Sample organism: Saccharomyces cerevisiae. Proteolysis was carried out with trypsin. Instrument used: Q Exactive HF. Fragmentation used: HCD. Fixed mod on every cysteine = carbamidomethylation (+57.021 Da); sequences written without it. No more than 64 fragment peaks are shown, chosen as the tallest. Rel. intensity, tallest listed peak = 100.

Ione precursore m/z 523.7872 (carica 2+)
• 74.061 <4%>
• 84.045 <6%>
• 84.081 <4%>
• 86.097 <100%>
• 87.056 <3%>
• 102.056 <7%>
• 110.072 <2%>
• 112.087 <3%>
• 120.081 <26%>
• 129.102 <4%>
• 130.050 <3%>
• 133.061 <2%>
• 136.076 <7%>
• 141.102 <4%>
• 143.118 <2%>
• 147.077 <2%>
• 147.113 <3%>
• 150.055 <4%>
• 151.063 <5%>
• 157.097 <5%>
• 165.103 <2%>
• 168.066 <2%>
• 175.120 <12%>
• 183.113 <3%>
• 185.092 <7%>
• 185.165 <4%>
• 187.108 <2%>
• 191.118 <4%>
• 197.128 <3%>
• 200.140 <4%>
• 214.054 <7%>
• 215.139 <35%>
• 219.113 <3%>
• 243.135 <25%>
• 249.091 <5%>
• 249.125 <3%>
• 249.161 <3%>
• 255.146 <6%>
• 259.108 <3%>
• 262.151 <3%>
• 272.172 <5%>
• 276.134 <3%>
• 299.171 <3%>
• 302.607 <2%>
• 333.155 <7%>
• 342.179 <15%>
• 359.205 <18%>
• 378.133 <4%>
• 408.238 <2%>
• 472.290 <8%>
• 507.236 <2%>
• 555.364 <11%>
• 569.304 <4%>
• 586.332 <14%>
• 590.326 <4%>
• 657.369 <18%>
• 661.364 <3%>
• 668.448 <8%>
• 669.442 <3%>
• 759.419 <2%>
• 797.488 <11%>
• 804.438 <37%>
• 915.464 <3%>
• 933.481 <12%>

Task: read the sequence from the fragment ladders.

For the precursor at m/z 523.7872 in charge state 2+, the neutral mass is 1045.560 Da.

y ions read from the C-terminal end; the starting point is water plus a proton (19.018):
y1 175.120: +156.102 = R
y2 262.151: +87.031 = S
y3 359.205: +97.054 = P
y4 472.290: +113.085 = L/I
y5 586.332: +114.042 = N
y6 657.369: +71.037 = A
y7 804.438: +147.069 = F
y8 933.481: +129.043 = E
The gap from the last y ion to the whole peptide (MH+) is 113.09, which corresponds to L/I

Answer: the peptide is IEFANLPSR, with calculated mass 1045.556 Da. Telling L from I takes more than these masses.

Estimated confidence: 99%
Fragment ions: {"imm(E-H2O)": 84.045, "imm(L/I)": 86.097, "imm(N)": 87.056, "imm(E)": 102.056, "imm(R-NH3)": 112.087, "imm(F)": 120.081, "internal-PS-CO": 157.097, "y_1": 175.120, "internal-PS": 185.092, "internal-FA-CO": 191.118, "a_2": 215.139, "internal-FA": 219.113, "b_2": 243.135, "y_2": 262.151, "internal-ANL": 299.171, "internal-FAN": 333.155, "y_3-NH3": 342.179, "y_3": 359.205, "y_4": 472.290, "y_5-NH3": 569.304, "y_5": 586.332, "y_6": 657.369, "y_7": 804.438, "y_8-H2O": 915.464, "y_8": 933.481}